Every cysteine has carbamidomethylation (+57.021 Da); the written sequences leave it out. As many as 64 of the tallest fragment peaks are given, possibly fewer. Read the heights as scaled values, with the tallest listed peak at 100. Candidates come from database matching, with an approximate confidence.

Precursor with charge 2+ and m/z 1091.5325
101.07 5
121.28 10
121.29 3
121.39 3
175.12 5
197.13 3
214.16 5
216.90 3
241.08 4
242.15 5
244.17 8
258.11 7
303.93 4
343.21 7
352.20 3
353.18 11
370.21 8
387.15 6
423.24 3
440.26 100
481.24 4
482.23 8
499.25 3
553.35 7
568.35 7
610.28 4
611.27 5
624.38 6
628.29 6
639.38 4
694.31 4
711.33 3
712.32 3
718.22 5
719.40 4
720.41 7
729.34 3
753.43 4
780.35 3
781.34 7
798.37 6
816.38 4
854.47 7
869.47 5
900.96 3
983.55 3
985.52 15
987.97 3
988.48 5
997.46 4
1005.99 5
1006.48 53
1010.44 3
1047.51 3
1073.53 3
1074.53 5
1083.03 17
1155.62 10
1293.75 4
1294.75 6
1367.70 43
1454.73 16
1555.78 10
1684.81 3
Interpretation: [-17.0265]-QLQEETSP[+15.9949]DGIMTEALPPAR
P(correct): 60%
Runners-up: [-17.0265]-QLQEETSPDGIM[+15.9949]TEALPPAR (prob. 30%)
The peaks do not settle the modification site.
Precursor neutral mass: 2181.050 Da
Peaks accounted for (best match): 175.12 y1 | 343.21 y3 | 440.26 y4 | 553.35 y5 | 624.38 y6 | 753.43 y7 | 854.47 y8 | 985.52 y9 | 1155.62 y11 | 353.18 b3 | 482.23 b4 | 611.27 b5 | 712.32 b6 | 423.24 y4-NH3 | 694.31 b6-H2O | 781.34 b7-H2O | 197.13 a2 | 387.15 internal-QEE | 101.07 Imm-Q

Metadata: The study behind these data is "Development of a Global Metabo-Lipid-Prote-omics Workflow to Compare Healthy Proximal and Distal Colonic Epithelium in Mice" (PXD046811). The sample under study is from Mus musculus. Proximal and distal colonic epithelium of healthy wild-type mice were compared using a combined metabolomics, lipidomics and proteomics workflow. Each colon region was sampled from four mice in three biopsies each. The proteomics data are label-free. Conditions of this sample: genotype: wild type; health: healthy. Digest: trypsin. For these measurements the instrument was Q Exactive HF-X and fragmentation was done by HCD.